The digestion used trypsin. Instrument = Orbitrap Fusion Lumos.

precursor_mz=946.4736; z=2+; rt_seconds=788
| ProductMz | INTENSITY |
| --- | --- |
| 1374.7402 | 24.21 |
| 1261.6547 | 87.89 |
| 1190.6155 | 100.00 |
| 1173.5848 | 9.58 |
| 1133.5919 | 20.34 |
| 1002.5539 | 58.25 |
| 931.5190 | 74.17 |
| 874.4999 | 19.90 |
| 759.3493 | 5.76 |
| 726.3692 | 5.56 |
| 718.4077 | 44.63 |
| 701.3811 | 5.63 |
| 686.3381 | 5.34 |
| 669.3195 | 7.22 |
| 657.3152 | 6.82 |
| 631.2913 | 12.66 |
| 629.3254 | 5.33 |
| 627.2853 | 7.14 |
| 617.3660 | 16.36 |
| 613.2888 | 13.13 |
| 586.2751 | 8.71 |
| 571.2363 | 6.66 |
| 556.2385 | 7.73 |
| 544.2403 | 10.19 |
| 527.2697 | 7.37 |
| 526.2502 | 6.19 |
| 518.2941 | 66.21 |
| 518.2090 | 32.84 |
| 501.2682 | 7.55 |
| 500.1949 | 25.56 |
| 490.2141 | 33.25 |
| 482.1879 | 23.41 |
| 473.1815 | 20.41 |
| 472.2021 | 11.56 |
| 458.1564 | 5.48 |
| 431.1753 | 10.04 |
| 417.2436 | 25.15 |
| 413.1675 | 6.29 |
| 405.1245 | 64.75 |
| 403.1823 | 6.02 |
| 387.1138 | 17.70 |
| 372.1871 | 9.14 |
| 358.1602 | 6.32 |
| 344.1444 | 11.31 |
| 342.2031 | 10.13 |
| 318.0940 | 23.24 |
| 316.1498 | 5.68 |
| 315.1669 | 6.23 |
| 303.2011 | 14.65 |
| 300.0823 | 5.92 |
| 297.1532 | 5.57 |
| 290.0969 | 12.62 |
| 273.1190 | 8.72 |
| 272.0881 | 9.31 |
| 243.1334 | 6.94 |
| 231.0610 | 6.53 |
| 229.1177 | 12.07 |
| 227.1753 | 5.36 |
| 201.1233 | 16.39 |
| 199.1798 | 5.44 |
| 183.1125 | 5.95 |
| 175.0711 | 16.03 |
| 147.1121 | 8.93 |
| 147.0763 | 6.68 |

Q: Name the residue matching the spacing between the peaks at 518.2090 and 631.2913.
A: Measured gap 113.0823 versus residue mass 113.0841: a match to leucine or isoleucine (L/I).

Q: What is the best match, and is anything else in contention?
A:
#1 SSDDLLAGMAGGVTVTNGVK, probability 0.99

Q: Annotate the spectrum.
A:
147.1121	y1
303.2011	y3
417.2436	y4
518.2941	y5
617.3660	y6
718.4077	y7
874.4999	y9
931.5190	y10
1002.5539	y11
1133.5919	y12
1190.6155	y13
1261.6547	y14
1374.7402	y15
175.0711	b2
290.0969	b3
405.1245	b4
518.2090	b5
631.2913	b6
759.3493	b8
501.2682	y5-NH3
701.3811	y7-NH3
1173.5848	y13-NH3
272.0881	b3-H2O
387.1138	b4-H2O
500.1949	b5-H2O
613.2888	b6-H2O
147.0763	a2
490.2141	a5
183.1125	VT-H2O internal
199.1798	LL-CO internal
201.1233	VT internal
227.1753	LL internal
229.1177	DL internal
231.0610	DD internal
273.1190	TNG internal
297.1532	VTN-H2O internal
300.0823	SDD-H2O internal
315.1669	VTN internal
318.0940	SDD internal
342.2031	DLL internal
344.1444	DDL internal
372.1871	VTNG internal
431.1753	SDDL internal

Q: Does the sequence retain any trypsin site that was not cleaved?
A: There are none.

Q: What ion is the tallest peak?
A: Assignment for m/z 1190.6155: y13, i.e. the last 13 residues (GMAGGVTVTNGVK), charge 1+.

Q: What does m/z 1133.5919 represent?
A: mz=1133.5919; ion=y12; description=the last 12 residues (MAGGVTVTNGVK), charge 1+